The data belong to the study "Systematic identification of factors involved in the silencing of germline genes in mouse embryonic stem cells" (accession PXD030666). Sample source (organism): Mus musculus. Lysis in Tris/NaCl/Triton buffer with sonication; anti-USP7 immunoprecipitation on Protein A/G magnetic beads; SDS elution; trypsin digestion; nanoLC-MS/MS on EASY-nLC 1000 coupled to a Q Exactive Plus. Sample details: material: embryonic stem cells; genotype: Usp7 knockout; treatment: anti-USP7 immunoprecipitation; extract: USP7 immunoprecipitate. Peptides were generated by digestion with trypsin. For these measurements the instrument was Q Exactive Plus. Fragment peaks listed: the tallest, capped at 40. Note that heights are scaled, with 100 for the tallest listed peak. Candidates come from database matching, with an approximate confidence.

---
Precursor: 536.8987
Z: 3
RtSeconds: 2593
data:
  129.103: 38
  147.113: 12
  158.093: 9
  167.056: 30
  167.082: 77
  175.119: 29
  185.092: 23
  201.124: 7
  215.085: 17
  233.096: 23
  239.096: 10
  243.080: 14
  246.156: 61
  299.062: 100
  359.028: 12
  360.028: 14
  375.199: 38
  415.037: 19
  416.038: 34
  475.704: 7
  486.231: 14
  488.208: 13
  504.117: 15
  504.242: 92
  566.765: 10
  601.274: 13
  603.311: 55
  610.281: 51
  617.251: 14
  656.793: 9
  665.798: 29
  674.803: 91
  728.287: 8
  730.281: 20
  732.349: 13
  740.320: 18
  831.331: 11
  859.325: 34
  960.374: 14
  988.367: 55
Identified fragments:
175.119: y(1) +R
246.156: y(2) +A
375.199: y(3) +E
504.242: y(4) +E
603.311: y(5) +V
732.349: y(6) +E
566.765: y(9)²⁺ +RDE
610.281: y(10)²⁺ +S
674.803: y(11)²⁺ +E
740.320: y(12)²⁺ +M
158.093: y(1)-NH3
486.231: y(4)-H2O
601.274: y(10)-H2O²⁺
665.798: y(11)-H2O²⁺
243.080: b(2)-H2O
730.281: b(6)-H2O
859.325: b(7)-H2O
988.367: b(8)-H2O
233.096: a(2)
488.208: int. ESRD
Proposed peptides:
  EMESRDEEVEEAR | 0.99
Matched intensity: 59%
Bonds covered: 10 of 12
Source protein: Unconventional myosin-XVIIIa (Myo18a, Q9JMH9)
Species: Mus musculus